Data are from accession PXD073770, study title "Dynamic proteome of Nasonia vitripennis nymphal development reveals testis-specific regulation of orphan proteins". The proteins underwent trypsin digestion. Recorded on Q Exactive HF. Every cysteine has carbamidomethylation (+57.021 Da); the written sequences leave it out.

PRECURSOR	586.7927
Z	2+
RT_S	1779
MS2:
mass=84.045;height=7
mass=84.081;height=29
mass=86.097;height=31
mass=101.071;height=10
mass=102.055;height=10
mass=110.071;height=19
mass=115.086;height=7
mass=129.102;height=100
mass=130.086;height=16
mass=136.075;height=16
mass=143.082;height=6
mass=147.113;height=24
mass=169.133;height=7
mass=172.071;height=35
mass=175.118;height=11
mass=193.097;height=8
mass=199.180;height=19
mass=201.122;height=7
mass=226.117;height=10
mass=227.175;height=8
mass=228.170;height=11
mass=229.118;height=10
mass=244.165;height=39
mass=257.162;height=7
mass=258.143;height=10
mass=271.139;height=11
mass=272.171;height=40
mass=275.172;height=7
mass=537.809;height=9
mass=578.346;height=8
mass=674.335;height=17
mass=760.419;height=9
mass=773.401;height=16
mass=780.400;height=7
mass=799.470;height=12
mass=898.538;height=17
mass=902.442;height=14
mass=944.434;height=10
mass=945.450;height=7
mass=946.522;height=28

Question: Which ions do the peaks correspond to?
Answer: y1 +K 147.113, y2 +P 244.165, y6 674.335, y7 +V 773.401, y8 +E 902.442, b2 +GN 172.071, b3 +V 271.139, y1-H2O 129.102, y1-NH3 130.086, E-H2O immonium 84.045, K-NH3 immonium 84.081, E immonium 102.055

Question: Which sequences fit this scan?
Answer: GNVEVTVDDPK (confidence 99%)

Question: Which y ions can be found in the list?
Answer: y1, y2, y6, y7 and y8.

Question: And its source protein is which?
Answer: Calponin-homology (CH) domain-containing protein (A0A7M7QGZ6), residues 305 to 315; number of other genes with the same peptide: 2.

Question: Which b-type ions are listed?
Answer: b2 and b3.